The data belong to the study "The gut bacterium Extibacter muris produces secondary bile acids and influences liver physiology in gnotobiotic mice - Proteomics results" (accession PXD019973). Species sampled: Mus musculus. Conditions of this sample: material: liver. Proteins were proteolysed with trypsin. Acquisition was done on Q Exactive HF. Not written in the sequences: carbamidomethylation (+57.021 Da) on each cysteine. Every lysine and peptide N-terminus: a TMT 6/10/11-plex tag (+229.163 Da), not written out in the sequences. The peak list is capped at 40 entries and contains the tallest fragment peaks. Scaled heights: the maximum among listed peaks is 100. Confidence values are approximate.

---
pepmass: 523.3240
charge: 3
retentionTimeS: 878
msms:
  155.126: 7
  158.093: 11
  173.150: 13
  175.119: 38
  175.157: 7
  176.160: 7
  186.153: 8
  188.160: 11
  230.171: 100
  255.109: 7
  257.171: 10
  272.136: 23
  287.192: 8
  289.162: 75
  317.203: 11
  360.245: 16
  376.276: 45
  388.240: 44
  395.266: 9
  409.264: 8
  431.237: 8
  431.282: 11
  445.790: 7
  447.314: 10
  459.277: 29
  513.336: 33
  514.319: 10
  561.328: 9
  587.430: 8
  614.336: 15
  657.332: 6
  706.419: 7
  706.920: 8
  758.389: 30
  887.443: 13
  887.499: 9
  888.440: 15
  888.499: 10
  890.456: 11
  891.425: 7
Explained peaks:
- tag ion, 230.171
- y2^2, 257.171
- y1, 376.276
- b3^2, 409.264
- y2, 513.336
- b1, 587.430
Proposed peptides:
1. KTETHHK [highly likely]
Error: +3.3 ppm; Matched intensity: 29%; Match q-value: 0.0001; Neutral mass: 1566.950 Da; Residues whose order the peaks leave open: T2-E3, T4-H5